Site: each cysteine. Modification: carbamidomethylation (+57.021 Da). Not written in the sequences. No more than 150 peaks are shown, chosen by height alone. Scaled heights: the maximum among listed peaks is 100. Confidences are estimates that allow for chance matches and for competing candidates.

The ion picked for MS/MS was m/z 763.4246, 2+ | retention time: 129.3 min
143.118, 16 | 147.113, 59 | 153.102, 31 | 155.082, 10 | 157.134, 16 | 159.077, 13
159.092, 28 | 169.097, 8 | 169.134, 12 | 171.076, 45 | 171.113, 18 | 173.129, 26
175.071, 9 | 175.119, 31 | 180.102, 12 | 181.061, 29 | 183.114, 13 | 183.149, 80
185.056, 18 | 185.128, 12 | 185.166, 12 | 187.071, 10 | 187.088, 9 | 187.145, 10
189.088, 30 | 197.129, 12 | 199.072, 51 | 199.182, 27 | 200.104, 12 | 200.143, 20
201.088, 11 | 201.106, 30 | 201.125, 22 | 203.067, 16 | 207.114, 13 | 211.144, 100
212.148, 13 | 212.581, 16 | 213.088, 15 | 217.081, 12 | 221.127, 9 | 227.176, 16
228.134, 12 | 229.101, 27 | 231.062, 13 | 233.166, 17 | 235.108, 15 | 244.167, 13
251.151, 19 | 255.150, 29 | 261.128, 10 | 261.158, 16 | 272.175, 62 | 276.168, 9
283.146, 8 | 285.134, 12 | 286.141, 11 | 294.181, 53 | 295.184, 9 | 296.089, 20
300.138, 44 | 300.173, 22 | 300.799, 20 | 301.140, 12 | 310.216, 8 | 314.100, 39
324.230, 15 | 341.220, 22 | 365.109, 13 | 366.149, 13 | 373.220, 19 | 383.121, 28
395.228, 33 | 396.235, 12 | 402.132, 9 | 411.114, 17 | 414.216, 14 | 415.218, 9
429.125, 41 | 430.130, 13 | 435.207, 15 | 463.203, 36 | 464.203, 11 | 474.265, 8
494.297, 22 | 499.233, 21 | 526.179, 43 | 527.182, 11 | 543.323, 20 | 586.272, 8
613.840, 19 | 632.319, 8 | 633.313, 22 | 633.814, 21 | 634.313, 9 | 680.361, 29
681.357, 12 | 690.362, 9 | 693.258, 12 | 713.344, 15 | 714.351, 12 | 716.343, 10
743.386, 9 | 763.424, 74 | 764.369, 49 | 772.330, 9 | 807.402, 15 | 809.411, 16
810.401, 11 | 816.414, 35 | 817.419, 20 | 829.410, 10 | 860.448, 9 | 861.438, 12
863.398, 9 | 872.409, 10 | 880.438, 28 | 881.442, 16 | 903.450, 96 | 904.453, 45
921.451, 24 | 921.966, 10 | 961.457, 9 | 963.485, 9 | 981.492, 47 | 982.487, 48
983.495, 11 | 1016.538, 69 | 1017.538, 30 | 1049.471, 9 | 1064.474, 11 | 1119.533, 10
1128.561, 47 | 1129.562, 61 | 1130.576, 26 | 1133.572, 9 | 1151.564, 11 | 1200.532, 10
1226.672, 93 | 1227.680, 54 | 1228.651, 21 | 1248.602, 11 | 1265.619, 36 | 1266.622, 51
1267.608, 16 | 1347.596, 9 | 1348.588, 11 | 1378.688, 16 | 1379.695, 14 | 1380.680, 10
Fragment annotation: y1 at 175.119, y2 at 276.168, y3 at 373.220, y5 at 543.323, y8 at 816.414, y9 at 903.450, y10 at 1016.538, y12 at 1226.672, y12(2+) at 613.840, b2 at 300.173, a2 at 272.175, prec(2+) at 763.424, immonium W at 159.092, y8 13C at 817.419, y9 13C at 904.453, y10 13C at 1017.538, y12 13C at 1227.680
Sequences that fit:
  WLPLISGSEGLPTR 0.99
PTMs: none
Calculated monoisotopic mass: 1524.8300 Da
Precursor mass error: +3.0 ppm
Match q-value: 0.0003
Stretches of unproven order: W1-L2, P3-L4, G7-E9, G10-L11
Another precursor seems to contribute: ESDDPMAYIHFTAEGEVTFK [z=3] - y1 at 147.113, b2 at 217.081, y2 at 294.181, y3 at 395.228, y4 at 494.297, y6 at 680.361, y8 at 880.438, y9 at 981.492, y10 at 1128.561, y11 at 1265.619

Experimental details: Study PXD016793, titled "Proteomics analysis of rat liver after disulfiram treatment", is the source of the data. Sampled organism(s): Rattus norvegicus. Experimental condition: strain: Sprague-Dawley; material: liver; treatment: disulfiram; dose: 100 mg/kg body weight; medium: standard diet; time: 12 weeks. Proteolytic enzyme: trypsin. Tandem mass spectra were obtained on Q Exactive by means of HCD fragmentation.